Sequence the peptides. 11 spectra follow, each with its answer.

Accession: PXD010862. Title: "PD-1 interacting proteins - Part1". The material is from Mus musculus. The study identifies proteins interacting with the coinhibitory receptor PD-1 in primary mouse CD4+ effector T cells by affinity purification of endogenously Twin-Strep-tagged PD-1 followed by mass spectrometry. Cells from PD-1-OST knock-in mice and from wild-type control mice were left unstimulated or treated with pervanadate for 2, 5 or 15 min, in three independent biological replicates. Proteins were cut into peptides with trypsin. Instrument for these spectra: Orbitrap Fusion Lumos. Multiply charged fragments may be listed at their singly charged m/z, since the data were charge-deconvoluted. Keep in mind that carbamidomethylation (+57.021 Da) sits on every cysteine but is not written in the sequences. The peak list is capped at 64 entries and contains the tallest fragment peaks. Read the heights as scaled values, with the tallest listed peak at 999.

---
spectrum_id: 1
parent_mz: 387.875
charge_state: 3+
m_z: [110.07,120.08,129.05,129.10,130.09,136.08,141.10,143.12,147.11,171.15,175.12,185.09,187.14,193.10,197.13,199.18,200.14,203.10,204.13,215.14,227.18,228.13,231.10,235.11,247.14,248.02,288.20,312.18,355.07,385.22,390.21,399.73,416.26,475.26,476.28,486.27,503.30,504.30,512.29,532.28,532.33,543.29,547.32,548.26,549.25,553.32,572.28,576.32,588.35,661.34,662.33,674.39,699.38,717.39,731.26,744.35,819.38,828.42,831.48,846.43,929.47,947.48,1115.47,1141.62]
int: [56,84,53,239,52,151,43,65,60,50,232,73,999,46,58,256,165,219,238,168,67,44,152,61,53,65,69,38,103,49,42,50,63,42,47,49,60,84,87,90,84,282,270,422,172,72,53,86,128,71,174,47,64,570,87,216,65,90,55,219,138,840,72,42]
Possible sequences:
  TITEEIRDGK (prob. 99%)
Precursor neutral mass: 1160.603 Da; Residues the ladder does not order: T1-I2, R7-D8
Annotation:
147.11 y1+
204.13 y2+
475.26 y4+
588.35 y5+
717.39 y6+
846.43 y7+
947.48 y8+
215.14 b2+
129.10 y1-H2O+
130.09 y1-NH3+
699.38 y6-H2O+
828.42 y7-H2O+
929.47 y8-H2O+
197.13 b2-H2O+
187.14 a2+
203.10 internal TE-CO
231.10 internal TE
385.22 internal IRD

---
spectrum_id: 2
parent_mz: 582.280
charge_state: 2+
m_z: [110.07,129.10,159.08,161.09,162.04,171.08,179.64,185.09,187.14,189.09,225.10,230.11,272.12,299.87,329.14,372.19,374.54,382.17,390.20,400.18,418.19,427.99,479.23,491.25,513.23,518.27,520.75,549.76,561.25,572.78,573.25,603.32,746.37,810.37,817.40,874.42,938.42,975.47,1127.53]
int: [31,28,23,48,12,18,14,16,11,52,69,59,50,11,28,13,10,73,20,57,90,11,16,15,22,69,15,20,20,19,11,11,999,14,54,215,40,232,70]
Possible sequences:
  STTGAPSAAADSK (prob. 90%)
Protein match: E3 ubiquitin-protein ligase HECTD1 (Hectd1, Q69ZR2); Precursor neutral mass: 1162.545 Da; Residues the ladder does not order: S1-T2, P6-A8, A9-K13
Annotation:
491.25 y5+
746.37 y8+
817.40 y9+
874.42 y10+
975.47 y11+
189.09 b2+
418.19 b5+
129.10 y1-H2O+
479.23 y11-H2O++
171.08 b2-H2O+
272.12 b3-H2O+
329.14 b4-H2O+
400.18 b5-H2O+
161.09 a2+
390.20 a5+
159.08 internal TG
185.09 internal PS
230.11 internal TGA
513.23 internal PSAAAD

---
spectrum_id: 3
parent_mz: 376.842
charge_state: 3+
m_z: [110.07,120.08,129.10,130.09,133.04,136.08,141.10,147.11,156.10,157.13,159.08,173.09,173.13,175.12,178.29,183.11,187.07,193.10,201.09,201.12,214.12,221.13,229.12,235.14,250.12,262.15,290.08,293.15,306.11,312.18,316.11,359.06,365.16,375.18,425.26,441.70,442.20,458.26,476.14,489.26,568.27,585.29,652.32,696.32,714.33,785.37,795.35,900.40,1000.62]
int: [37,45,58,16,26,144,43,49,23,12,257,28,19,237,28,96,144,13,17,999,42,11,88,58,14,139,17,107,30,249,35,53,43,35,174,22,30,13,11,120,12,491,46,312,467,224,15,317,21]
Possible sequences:
  DLDAECLHR (prob. 99%)
Precursor neutral mass: 1127.504 Da; Residues the ladder does not order: D1-L2
Annotation:
175.12 y1+
312.18 y2+
425.26 y3+
585.29 y4+
293.15 y4++
714.33 y5+
785.37 y6+
900.40 y7+
229.12 b2+
568.27 y4-NH3+
696.32 y5-H2O+
441.70 y7-H2O++
201.12 a2+
159.08 internal DA-CO
173.09 internal AE-CO
187.07 internal DA
201.09 internal AE
290.08 internal EC
316.11 internal DAE
476.14 internal DAEC
110.07 H immonium
133.04 C(cam) immonium

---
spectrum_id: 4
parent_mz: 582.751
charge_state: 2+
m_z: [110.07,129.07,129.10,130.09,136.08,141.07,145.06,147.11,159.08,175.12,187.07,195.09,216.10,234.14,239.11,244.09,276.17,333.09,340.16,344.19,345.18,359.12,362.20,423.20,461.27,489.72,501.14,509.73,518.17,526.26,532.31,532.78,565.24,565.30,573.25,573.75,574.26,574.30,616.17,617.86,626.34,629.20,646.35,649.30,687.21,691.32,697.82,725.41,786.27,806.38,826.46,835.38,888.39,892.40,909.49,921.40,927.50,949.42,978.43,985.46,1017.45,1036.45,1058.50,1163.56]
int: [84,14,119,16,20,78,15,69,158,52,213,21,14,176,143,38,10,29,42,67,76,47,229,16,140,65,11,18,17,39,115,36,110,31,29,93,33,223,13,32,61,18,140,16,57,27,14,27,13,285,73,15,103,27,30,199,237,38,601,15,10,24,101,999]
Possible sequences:
  GEGDCNAVQSK (prob. 99%)
Protein match: S-adenosyl-L-methionine-dependent tRNA 4-demethylwyosine synthase TYW1 (Tyw1, Q8BJM7); Precursor neutral mass: 1163.487 Da; Residues the ladder does not order: G1-E2
Annotation:
147.11 y1+
234.14 y2+
362.20 y3+
461.27 y4+
532.31 y5+
646.35 y6+
806.38 y7+
921.40 y8+
978.43 y9+
489.72 y9++
187.07 b2+
244.09 b3+
359.12 b4+
129.10 y1-H2O+
130.09 y1-NH3+
344.19 y3-H2O+
345.18 y3-NH3+
501.14 b5-H2O+
616.17 b6-NH3+
687.21 b7-NH3+
786.27 b8-NH3+
159.08 a2+
216.10 a3+
573.75 precursor-H2O++
333.09 internal GDC

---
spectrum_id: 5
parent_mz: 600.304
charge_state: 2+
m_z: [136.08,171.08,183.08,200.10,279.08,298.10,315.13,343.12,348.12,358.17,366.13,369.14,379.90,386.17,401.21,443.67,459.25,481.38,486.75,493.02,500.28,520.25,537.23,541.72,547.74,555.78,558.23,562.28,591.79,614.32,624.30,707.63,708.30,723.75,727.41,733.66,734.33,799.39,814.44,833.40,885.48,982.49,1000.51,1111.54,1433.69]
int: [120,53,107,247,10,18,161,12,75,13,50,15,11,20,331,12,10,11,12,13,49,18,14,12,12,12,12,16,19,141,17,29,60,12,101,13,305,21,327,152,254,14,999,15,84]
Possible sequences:
  AQDASLNVPER (prob. 99%)
Protein match: Myb-binding protein 1A (Mybbp1a, Q7TPV4); Precursor neutral mass: 1198.593 Da; Residues the ladder does not order: A1-Q2, P9-R11
Annotation:
401.21 y3+
500.28 y4+
614.32 y5+
727.41 y6+
814.44 y7+
885.48 y8+
1000.51 y9+
200.10 b2+
315.13 b3+
386.17 b4+
799.39 b8+
982.49 y9-H2O+
1111.54 y10-NH3+
555.78 y10-H2O++
183.08 b2-NH3+
298.10 b3-NH3+
369.14 b4-NH3+
358.17 a4+
591.79 precursor-NH3++

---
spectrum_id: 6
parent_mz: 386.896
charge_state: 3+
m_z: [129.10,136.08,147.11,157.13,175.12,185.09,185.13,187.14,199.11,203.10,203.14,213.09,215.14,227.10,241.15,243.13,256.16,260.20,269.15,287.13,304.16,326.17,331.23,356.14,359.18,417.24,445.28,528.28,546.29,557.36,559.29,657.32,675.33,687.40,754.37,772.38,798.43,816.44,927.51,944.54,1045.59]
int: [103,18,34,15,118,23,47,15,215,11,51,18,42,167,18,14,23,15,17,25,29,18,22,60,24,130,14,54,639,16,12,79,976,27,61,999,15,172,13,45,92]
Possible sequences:
  ITKEELNALK (prob. 90%)
Protein match: Leucine-rich repeat flightless-interacting protein 1 (Lrrfip1, Q3UZ39); Precursor neutral mass: 1157.666 Da; Residues the ladder does not order: E5-L6
Annotation:
147.11 y1+
260.20 y2+
331.23 y3+
445.28 y4+
687.40 y6+
816.44 y7+
944.54 y8+
1045.59 y9+
215.14 b2+
129.10 y1-H2O+
798.43 y7-H2O+
927.51 y8-NH3+
187.14 a2+

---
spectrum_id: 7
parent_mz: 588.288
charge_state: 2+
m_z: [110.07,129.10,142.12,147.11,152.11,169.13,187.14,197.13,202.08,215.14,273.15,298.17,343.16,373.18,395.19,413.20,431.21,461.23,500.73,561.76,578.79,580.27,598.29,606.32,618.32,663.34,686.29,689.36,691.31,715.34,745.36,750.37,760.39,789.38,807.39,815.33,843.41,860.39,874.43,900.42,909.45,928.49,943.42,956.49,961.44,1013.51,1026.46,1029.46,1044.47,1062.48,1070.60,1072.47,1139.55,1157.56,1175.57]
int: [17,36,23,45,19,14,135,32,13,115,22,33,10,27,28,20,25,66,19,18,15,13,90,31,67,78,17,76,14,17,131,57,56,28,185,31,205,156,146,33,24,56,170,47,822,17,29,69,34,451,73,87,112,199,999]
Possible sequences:
  LTTDFHNAEK (prob. 99%)
Protein match: Transferrin receptor protein 1 (Tfrc, Q62351); Precursor neutral mass: 1174.561 Da; Residues the ladder does not order: N7-A8
Annotation:
147.11 y1+
461.23 y4+
598.29 y5+
745.36 y6+
373.18 y6++
860.39 y7+
961.44 y8+
1062.48 y9+
215.14 b2+
431.21 b4+
715.34 b6+
900.42 b8+
1029.46 b9+
129.10 y1-H2O+
943.42 y8-H2O+
1044.47 y9-H2O+
197.13 b2-H2O+
298.17 b3-H2O+
413.20 b4-H2O+
187.14 a2+
1175.57 precursor+
110.07 H immonium

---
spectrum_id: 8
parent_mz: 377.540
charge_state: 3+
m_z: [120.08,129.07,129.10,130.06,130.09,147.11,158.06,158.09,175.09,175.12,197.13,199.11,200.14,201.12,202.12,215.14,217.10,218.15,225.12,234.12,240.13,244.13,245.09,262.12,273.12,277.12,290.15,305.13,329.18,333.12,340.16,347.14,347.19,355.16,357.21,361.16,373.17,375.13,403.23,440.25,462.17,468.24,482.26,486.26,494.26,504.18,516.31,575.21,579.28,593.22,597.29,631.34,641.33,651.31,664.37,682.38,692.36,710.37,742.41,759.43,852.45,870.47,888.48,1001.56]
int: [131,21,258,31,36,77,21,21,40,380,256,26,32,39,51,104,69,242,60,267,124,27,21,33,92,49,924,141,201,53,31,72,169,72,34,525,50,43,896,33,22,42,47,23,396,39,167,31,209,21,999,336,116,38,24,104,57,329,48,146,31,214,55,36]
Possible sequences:
  ELEKDLIDR (prob. 99%)
Precursor neutral mass: 1129.598 Da; Residues the ladder does not order: none
Annotation:
175.12 y1+
290.15 y2+
403.23 y3+
202.12 y3++
516.31 y4+
631.34 y5+
759.43 y6+
888.48 y7+
1001.56 y8+
158.09 y1-NH3+
273.12 y2-NH3+
742.41 y6-NH3+
870.47 y7-H2O+
225.12 b2-H2O+
482.26 b4-H2O+
597.29 b5-H2O+
710.37 b6-H2O+
215.14 a2+
244.13 internal KD
355.16 internal EKD-H2O
357.21 internal KDL
373.17 internal EKD
486.26 internal LEKD

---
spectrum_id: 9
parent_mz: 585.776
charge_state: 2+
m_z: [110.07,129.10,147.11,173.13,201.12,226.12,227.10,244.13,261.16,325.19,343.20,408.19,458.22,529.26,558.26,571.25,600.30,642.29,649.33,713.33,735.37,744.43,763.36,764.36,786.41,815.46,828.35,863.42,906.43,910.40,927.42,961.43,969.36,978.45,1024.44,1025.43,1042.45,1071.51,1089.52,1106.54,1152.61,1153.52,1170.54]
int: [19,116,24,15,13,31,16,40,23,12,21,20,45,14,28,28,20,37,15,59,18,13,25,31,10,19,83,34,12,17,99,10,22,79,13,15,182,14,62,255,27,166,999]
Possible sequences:
  KDVDAAYM[+15.9949]NK (prob. 99%)
Precursor neutral mass: 1169.537 Da; Residues the ladder does not order: none
Annotation:
147.11 y1+
261.16 y2+
408.19 y3+
571.25 y4+
642.29 y5+
713.33 y6+
828.35 y7+
927.42 y8+
1042.45 y9+
244.13 b2+
343.20 b3+
458.22 b4+
529.26 b5+
600.30 b6+
763.36 b7+
910.40 b8+
1024.44 b9+
129.10 y1-H2O+
649.33 y6-CH4SO+
764.36 y7-CH4SO+
863.42 y8-CH4SO+
978.45 y9-CH4SO+
1025.43 y9-NH3+
226.12 b2-H2O+
227.10 b2-NH3+
325.19 b3-H2O+
735.37 a7+
1170.54 precursor+

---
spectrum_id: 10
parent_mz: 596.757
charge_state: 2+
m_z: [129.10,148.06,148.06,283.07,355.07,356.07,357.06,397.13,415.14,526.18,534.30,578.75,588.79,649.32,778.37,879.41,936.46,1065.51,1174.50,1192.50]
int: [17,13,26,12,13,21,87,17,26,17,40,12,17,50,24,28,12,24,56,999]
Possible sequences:
  [-17.0265]-QSDTEDGSSKR (prob. 90%)
Protein match: Protein phosphatase 1 regulatory subunit 12A (Ppp1r12a, Q9DBR7); Precursor neutral mass: 1191.499 Da; Residues the ladder does not order: Q1-D3, G7-R11
Annotation:
534.30 y5+
649.32 y6+
778.37 y7+
879.41 y8+
415.14 b4+
397.13 b4-H2O+
526.18 b5-H2O+
1192.50 precursor+

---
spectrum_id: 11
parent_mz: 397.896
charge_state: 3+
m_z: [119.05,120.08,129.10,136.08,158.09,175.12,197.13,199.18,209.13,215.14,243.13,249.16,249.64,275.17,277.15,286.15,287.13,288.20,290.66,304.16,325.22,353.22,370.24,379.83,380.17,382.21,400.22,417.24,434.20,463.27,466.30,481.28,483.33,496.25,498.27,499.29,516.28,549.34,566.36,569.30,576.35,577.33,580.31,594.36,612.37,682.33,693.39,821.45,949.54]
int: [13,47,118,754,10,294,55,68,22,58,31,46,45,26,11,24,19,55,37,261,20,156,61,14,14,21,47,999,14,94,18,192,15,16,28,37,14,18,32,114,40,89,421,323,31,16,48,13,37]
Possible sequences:
  ELKQLYLER (prob. 99%)
Protein match: Actin-related protein 2 (Actr2, P61161); Precursor neutral mass: 1190.666 Da; Residues the ladder does not order: E1-L2
Annotation:
175.12 y1+
304.16 y2+
417.24 y3+
209.13 y3++
580.31 y4+
290.66 y4++
693.39 y5+
821.45 y6+
949.54 y7+
243.13 b2+
499.29 b4+
612.37 b5+
158.09 y1-NH3+
286.15 y2-H2O+
287.13 y2-NH3+
400.22 y3-NH3+
353.22 b3-H2O+
481.28 b4-H2O+
594.36 b5-H2O+
215.14 a2+
249.16 internal LY-CO
277.15 internal LY
370.24 internal LKQ
483.33 internal LKQL
136.08 Y immonium